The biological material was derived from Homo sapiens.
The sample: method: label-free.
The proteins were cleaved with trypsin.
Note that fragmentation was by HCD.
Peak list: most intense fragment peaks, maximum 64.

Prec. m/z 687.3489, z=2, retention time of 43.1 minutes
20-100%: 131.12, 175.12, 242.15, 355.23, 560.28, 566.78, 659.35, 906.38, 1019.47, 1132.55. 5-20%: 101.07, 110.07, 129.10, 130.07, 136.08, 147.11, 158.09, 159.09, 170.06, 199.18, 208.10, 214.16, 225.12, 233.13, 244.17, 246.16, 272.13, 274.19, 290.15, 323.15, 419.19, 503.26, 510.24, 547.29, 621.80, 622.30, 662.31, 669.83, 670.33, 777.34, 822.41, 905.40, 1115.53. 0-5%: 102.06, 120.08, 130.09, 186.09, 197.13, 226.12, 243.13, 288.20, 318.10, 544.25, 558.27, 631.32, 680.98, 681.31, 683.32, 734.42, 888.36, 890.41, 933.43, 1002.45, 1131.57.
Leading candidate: LQLLEDDKEN(deam)R
Match confidence: confident, 99%
Modified residues: deamidation on N10 | Formula: C57H96N16O23 | Intensity explained: 58% | Backbone bonds with an ion: 9 of 10 | Source protein: Poly [ADP-ribose] polymerase 1 (PARP1, P09874) | Protein positions: 572-582 | Taxon: Homo sapiens | Precursor neutral mass: 1372.683 Da | Residues the ladder does not order: L1-Q2
Peak labels: 101.07 [immonium Q] | 102.06 [immonium E] | 158.09 [y(1)-17] | 175.12 [y(1)] | 214.16 [a(2)] | 225.12 [b(2)-17] | 242.15 [b(2)] | 243.13 [internal LE] | 272.13 [y(2)-18] | 290.15 [y(2)] | 323.15 [y(5)-17(2+)] | 355.23 [b(3)] | 419.19 [y(3)] | 510.24 [y(8)(2+)] | 547.29 [y(4)] | 558.27 [y(9)-17(2+)] | 566.78 [y(9)(2+)] | 621.80 [y(10)-18(2+)] | 622.30 [y(10)-17(2+)] | 662.31 [y(5)] | 777.34 [y(6)] | 906.38 [y(7)] | 1019.47 [y(8)] | 1115.53 [y(9)-17] | 1132.55 [y(9)]